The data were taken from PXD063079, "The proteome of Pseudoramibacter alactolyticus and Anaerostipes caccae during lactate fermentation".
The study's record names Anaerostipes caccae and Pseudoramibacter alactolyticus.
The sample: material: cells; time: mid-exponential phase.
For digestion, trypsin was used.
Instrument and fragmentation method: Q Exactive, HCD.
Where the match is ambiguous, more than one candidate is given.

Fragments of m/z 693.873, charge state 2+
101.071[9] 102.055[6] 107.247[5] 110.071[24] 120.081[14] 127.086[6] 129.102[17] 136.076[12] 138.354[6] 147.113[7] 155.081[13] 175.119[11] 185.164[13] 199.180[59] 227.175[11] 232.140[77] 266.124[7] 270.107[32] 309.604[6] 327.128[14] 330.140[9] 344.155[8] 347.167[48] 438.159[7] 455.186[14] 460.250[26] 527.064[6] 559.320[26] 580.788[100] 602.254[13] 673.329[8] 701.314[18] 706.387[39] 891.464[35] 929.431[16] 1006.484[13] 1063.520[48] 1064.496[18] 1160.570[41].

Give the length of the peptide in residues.
The peptide has 13 residues.

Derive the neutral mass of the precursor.
Applying (m/z − 1.00728) × 2 yields 1385.731 Da.

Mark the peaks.
101.07: imm Q
120.08: imm F
127.09: int PG-CO
155.08: int PG
175.12: y1
199.18: a2
227.18: b2
232.14: y2
270.11: int PGD
327.13: int PGDG
330.14: y3-NH3
347.17: y3
455.19: int PGDGQ
460.25: y4
559.32: y5
580.79: y11++
602.25: int PGDGQF
706.39: y6
891.46: y8
1063.52: y10
1160.57: y11

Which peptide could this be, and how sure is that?
LLPGDGQFVIN(deam)GR
Confidence: high, 99%